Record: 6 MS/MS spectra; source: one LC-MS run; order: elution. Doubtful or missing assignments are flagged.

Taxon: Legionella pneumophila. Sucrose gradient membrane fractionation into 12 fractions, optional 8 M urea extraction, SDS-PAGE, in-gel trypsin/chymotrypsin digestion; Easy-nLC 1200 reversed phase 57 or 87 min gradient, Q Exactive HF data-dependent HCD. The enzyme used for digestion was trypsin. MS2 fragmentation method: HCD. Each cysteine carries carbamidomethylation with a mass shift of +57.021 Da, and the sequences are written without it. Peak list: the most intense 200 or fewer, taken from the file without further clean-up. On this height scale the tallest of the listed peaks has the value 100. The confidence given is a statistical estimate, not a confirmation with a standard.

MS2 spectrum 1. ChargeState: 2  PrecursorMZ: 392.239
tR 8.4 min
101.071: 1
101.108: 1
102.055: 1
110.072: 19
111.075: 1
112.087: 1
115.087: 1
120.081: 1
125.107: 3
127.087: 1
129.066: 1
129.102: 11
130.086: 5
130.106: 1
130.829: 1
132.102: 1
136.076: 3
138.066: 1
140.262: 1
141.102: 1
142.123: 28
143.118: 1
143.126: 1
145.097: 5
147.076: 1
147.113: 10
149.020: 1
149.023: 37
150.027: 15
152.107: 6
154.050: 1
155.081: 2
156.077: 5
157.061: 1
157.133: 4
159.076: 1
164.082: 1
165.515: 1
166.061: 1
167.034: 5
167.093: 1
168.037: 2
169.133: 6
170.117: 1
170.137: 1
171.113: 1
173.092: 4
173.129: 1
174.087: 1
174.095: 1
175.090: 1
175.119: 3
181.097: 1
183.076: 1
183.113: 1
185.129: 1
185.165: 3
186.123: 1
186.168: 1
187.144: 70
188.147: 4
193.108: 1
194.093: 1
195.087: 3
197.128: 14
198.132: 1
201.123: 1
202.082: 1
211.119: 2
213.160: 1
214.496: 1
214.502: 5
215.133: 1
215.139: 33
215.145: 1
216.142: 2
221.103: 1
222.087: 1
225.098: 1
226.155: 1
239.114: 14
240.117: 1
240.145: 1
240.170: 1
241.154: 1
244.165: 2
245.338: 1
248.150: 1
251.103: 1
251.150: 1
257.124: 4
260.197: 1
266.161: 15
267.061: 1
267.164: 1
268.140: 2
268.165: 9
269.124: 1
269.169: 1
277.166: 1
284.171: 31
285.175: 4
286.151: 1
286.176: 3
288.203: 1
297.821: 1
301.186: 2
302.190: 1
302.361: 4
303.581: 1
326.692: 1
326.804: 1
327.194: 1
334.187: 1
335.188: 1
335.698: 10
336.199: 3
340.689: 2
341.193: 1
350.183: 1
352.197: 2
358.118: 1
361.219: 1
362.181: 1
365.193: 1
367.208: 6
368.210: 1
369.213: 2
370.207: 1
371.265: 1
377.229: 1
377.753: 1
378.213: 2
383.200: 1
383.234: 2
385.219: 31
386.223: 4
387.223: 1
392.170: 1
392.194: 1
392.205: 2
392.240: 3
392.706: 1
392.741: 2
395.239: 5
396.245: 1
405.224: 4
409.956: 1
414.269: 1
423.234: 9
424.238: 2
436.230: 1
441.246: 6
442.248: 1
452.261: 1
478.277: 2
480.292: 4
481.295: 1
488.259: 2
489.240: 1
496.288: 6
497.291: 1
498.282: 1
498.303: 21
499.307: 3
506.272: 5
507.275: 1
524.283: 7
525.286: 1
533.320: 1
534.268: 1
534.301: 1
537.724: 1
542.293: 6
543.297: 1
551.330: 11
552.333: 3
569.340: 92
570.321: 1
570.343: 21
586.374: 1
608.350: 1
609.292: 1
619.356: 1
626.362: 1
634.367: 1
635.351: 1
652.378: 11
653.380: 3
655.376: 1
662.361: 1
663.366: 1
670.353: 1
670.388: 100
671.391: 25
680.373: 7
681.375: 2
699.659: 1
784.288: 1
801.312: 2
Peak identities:
- 147.113: y1 +K
- 284.171: y2 +H
- 385.219: y3 +T
- 498.303: y4 +I
- 569.340: y5 +A
- 670.388: y6 +T
- 335.698: y6^2
- 215.139: b2 +IT
- 129.102: y1-H2O
- 130.086: y1-NH3
- 266.161: y2-H2O
- 367.208: y3-H2O
- 480.292: y4-H2O
- 551.330: y5-H2O
- 652.378: y6-H2O
- 326.692: y6-H2O^2
- 197.128: b2-H2O
- 268.165: b3-H2O
- 619.356: b6-H2O
- 187.144: a2
- 383.234: precursor-H2O^2
- 392.240: precursor^2
- 145.097: int. TA-CO
- 155.081: int. TA-H2O
- 157.133: int. AI-CO
- 173.092: int. TA
- 185.129: int. AI
- 211.119: int. TH-CO
- 221.103: int. TH-H2O
- 239.114: int. TH
- 286.176: int. TAI
- 334.187: int. ITH-H2O
- 352.197: int. ITH
- 387.223: int. TAIT
- 423.234: int. AITH
- 101.108: imm. K
- 110.072: imm. H
- 111.075: imm. H 13C
- 130.106: y1-H2O 13C
- 174.095: int. TA 13C
- 188.147: a2 13C
- 198.132: b2-H2O 13C
- 216.142: b2 13C
- 240.117: int. TH 13C
- 267.164: y2-H2O 13C
- 269.169: b3-H2O 13C
- 285.175: y2 13C
- 327.194: y6-H2O^2 13C
- 336.199: y6^2 13C
- 368.210: y3-H2O 13C
- 386.223: y3 13C
- 392.741: precursor^2 13C
- 424.238: int. AITH 13C
- 481.295: y4-H2O 13C
- 499.307: y4 13C
- 552.333: y5-H2O 13C
- 570.343: y5 13C
- 653.380: y6-H2O 13C
- 671.391: y6 13C
Proposed peptide: ITAITHK
Assignment confidence: 0.98

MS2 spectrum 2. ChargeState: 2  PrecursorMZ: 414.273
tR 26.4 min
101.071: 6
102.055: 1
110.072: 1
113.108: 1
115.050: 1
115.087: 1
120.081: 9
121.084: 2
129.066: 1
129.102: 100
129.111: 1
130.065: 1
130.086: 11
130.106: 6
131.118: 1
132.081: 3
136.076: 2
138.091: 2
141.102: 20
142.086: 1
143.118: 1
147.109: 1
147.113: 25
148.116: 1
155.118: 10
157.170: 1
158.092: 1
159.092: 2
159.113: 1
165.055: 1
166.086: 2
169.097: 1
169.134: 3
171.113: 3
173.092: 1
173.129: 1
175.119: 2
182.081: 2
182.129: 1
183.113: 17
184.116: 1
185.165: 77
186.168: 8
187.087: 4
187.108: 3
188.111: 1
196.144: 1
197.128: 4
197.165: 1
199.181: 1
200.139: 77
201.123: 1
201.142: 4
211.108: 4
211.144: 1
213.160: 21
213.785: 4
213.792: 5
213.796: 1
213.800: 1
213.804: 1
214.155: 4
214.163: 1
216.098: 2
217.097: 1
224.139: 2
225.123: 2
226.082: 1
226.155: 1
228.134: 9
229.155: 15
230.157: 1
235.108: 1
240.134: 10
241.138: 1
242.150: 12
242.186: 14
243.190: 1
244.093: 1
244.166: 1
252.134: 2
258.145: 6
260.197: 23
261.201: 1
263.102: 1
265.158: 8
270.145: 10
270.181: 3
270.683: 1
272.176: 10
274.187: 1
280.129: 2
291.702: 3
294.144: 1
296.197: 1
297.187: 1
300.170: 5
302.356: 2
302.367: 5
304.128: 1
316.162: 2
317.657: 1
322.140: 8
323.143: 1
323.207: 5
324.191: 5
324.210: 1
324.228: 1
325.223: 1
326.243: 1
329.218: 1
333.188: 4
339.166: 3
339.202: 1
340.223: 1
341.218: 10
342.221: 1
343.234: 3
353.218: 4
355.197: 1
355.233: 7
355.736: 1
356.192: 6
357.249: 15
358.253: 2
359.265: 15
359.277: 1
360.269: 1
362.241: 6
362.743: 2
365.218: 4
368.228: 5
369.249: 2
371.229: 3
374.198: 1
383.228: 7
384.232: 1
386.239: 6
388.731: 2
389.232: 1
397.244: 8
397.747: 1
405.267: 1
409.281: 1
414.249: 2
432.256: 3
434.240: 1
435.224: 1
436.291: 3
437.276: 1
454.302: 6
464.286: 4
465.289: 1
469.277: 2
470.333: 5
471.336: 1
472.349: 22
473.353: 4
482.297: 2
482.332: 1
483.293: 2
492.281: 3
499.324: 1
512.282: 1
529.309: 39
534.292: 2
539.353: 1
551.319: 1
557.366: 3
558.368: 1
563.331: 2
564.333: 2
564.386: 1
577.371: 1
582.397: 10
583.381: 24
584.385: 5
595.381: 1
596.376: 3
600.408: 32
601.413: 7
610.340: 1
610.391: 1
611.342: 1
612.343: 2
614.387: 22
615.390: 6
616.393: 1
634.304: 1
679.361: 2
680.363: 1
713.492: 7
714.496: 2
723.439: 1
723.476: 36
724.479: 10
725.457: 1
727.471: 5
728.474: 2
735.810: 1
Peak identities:
- 147.113: y1 +K
- 260.197: y2 +L
- 359.265: y3 +V
- 472.349: y4 +I
- 600.408: y5 +Q
- 713.492: y6 +L
- 357.249: y6^2
- 228.134: b2 +NL
- 356.192: b3 +Q
- 469.277: b4 +I
- 129.102: y1-H2O
- 130.086: y1-NH3
- 242.186: y2-H2O
- 583.381: y5-NH3
- 211.108: b2-NH3
- 339.166: b3-NH3
- 551.319: b5-NH3
- 200.139: a2
- 405.267: precursor-H2O^2
- 326.243: int. IVL
- 341.218: int. QIV
- 355.233: int. LQI
- 454.302: int. LQIV
- 101.071: imm. Q
- 148.116: y1 13C
- 201.142: a2 13C
- 243.190: y2-H2O 13C
- 261.201: y2 13C
- 342.221: int. QIV 13C
- 360.269: y3 13C
- 473.353: y4 13C
- 584.385: y5-NH3 13C
- 601.413: y5 13C
- 714.496: y6 13C
Proposed peptide: NLQIVLK
Assignment confidence: 0.98

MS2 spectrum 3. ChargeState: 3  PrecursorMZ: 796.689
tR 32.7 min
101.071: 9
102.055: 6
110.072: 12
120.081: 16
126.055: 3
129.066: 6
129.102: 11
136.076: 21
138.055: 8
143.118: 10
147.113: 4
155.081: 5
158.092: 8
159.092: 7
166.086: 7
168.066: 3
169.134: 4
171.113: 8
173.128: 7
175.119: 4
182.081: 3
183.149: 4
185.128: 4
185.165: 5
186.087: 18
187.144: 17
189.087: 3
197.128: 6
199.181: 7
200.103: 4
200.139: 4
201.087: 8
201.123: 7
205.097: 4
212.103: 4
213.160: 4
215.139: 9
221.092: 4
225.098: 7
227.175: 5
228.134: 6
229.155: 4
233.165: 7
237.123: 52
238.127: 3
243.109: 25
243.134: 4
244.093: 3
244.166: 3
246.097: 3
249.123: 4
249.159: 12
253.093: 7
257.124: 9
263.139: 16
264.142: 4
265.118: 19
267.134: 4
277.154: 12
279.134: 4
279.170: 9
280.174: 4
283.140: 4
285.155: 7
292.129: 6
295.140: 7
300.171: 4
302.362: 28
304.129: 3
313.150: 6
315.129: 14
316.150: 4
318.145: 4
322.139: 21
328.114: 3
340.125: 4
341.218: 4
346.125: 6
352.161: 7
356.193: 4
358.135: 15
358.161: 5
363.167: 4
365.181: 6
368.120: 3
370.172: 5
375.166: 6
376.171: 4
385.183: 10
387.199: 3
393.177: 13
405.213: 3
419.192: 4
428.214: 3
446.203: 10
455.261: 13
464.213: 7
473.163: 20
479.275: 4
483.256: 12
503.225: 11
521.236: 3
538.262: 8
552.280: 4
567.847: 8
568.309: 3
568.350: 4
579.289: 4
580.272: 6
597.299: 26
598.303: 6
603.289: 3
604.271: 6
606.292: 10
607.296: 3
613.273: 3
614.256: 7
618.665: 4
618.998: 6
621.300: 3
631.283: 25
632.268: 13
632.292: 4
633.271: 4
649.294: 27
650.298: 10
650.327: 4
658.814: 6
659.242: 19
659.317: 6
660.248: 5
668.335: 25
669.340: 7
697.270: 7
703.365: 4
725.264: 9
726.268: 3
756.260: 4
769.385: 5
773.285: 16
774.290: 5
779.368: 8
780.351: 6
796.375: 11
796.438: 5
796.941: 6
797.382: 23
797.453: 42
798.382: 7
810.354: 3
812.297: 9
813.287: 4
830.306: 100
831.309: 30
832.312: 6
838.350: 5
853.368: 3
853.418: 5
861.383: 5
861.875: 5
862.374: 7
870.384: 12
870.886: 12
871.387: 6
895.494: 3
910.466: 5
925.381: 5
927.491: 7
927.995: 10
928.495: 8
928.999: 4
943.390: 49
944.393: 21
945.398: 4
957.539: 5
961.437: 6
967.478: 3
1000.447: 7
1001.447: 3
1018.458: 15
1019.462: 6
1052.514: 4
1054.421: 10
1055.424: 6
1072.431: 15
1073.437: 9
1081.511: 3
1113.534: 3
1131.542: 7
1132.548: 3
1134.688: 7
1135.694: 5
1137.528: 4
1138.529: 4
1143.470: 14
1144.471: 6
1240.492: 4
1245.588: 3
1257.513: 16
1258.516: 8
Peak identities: no ion series assigned
Proposed peptide: none found

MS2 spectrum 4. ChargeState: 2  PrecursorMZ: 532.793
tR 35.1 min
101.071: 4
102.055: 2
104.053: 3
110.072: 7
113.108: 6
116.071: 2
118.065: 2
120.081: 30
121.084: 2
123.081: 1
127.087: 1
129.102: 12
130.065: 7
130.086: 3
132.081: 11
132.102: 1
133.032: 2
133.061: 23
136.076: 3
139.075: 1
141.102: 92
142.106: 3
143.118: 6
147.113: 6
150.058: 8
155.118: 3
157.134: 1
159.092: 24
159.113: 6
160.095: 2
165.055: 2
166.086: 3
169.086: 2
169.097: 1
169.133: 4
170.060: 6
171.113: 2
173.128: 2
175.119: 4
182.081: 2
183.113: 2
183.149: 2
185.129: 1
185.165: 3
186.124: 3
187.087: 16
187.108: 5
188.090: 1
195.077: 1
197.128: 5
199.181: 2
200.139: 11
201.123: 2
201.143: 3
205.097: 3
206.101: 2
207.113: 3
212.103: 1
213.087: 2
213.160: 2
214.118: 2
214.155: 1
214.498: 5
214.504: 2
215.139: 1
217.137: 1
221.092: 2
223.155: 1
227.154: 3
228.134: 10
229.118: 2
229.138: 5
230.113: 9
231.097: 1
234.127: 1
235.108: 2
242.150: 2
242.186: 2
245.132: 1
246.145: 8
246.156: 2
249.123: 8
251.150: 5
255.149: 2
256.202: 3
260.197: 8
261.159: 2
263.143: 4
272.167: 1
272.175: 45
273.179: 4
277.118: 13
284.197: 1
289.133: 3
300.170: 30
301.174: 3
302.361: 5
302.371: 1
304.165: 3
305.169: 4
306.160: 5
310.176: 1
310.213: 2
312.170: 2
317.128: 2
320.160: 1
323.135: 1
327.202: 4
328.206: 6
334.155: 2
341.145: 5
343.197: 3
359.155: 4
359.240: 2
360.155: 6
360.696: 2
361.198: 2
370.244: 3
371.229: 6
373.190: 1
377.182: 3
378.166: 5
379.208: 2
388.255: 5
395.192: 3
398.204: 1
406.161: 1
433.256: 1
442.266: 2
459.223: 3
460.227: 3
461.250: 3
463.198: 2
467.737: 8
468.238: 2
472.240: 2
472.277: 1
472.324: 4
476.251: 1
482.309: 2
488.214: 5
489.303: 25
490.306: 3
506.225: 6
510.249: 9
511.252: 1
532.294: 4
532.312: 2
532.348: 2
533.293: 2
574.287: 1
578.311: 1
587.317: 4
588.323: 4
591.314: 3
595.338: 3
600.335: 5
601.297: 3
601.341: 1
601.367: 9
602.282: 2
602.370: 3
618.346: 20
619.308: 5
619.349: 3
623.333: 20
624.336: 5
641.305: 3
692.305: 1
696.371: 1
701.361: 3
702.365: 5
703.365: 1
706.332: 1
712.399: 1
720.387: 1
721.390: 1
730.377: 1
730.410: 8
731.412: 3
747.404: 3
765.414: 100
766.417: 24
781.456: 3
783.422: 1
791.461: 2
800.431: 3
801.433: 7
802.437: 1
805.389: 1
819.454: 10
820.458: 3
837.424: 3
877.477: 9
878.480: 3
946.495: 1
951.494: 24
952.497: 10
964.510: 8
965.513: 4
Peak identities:
- 147.113: y1 +K
- 260.197: y2 +L
- 388.255: y3 +Q
- 489.303: y4 +T
- 618.346: y5 +E
- 765.414: y6 +F
- 951.494: y7 +W
- 476.251: y7^2
- 300.170: b2 +IW
- 805.389: b6
- 129.102: y1-H2O
- 130.086: y1-NH3
- 242.186: y2-H2O
- 370.244: y3-H2O
- 371.229: y3-NH3
- 472.277: y4-NH3
- 600.335: y5-H2O
- 747.404: y6-H2O
- 467.737: y7-NH3^2
- 272.175: a2
- 341.145: int. ETQ-H2O
- 343.197: int. TQL
- 359.155: int. ETQ
- 360.155: int. FET-H2O
- 378.166: int. FET
- 463.198: int. WFE
- 472.240: int. ETQL
- 506.225: int. FETQ
- 101.071: imm. Q
- 102.055: imm. E
- 120.081: imm. F
- 159.092: imm. W
- 121.084: imm. F 13C
- 160.095: imm. W 13C
- 273.179: a2 13C
- 301.174: b2 13C
- 468.238: y7-NH3^2 13C
- 490.306: y4 13C
- 601.341: y5-H2O 13C
- 619.349: y5 13C
- 766.417: y6 13C
- 952.497: y7 13C
Proposed peptide: IWFETQLK
Assignment confidence: 0.99

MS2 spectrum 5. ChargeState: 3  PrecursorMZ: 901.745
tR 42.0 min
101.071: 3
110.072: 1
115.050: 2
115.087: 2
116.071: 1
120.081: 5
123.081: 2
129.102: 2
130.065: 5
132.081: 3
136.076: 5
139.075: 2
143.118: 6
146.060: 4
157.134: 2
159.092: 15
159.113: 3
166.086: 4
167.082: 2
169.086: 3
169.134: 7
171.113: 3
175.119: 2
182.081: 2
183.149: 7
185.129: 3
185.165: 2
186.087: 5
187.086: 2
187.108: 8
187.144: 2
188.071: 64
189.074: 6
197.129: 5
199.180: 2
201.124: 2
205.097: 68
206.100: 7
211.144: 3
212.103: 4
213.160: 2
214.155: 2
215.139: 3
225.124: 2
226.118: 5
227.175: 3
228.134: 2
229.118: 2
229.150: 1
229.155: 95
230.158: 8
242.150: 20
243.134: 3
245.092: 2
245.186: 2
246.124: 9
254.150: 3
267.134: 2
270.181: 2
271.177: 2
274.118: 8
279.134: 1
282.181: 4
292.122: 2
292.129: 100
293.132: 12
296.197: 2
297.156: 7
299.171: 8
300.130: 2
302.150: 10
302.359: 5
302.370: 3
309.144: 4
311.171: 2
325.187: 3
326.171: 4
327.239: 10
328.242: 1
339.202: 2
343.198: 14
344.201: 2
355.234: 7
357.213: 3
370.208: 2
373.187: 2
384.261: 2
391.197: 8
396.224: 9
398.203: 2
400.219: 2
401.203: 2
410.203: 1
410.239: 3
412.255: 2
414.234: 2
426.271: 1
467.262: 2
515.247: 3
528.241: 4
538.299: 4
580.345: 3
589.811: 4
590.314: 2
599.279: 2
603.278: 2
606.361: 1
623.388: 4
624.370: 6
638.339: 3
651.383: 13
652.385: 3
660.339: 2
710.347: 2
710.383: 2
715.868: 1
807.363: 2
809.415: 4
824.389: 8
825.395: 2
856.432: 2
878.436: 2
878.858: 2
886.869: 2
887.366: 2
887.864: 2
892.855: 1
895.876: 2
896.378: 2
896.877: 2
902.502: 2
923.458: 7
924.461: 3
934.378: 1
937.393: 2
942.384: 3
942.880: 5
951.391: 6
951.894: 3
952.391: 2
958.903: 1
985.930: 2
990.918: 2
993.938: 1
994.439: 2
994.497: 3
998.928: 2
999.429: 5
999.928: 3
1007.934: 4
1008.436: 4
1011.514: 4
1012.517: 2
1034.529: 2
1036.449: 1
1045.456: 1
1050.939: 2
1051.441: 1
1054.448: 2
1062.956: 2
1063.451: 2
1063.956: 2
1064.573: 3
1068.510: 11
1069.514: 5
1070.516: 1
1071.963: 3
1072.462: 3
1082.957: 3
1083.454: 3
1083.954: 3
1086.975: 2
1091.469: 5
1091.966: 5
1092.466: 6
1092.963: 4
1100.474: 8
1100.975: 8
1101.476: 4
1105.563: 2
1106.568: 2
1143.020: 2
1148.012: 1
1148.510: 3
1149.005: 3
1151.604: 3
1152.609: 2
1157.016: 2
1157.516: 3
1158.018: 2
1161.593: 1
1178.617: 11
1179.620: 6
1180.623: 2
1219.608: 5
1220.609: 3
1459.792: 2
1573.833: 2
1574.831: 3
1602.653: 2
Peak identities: no ion series assigned
Proposed peptide: no peptide assigned

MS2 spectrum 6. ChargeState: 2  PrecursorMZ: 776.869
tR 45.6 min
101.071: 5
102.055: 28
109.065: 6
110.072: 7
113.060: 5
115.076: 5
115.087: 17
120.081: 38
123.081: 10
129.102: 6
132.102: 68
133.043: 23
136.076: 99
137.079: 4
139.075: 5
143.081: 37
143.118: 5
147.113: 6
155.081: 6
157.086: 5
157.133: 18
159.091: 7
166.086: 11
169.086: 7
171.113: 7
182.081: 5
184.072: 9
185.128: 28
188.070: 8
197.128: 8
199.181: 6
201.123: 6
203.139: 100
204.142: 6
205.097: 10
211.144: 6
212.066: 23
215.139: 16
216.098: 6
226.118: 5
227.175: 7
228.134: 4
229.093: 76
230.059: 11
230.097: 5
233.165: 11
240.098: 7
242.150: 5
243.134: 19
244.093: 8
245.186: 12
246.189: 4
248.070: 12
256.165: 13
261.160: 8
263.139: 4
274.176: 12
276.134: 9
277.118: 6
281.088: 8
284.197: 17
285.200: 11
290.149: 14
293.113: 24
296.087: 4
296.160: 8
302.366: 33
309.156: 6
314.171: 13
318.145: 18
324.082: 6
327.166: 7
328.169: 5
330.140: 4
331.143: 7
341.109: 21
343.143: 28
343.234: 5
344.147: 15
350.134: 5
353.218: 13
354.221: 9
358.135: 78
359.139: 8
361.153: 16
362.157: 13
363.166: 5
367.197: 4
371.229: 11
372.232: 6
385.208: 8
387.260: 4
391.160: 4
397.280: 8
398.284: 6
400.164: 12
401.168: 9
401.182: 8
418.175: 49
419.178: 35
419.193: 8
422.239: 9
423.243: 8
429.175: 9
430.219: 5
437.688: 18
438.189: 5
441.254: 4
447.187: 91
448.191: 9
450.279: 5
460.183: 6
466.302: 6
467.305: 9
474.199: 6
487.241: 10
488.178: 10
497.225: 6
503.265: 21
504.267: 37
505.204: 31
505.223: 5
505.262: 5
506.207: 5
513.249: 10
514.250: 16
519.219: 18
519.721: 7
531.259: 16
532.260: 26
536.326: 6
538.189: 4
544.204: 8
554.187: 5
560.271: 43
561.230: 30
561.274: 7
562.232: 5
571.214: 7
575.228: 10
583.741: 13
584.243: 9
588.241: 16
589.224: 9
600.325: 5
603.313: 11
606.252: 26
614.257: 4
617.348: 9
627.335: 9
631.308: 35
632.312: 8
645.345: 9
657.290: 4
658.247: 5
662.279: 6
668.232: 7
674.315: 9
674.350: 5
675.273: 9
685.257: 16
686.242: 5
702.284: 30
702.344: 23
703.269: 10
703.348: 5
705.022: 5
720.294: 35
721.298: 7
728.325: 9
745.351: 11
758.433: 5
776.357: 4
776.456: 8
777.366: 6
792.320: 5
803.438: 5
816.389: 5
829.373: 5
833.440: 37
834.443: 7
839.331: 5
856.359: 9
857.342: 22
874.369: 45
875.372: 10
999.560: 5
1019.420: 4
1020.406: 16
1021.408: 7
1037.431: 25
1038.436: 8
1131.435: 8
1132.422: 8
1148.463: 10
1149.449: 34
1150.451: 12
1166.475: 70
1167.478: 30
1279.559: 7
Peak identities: no ion series assigned
Proposed peptide: unidentified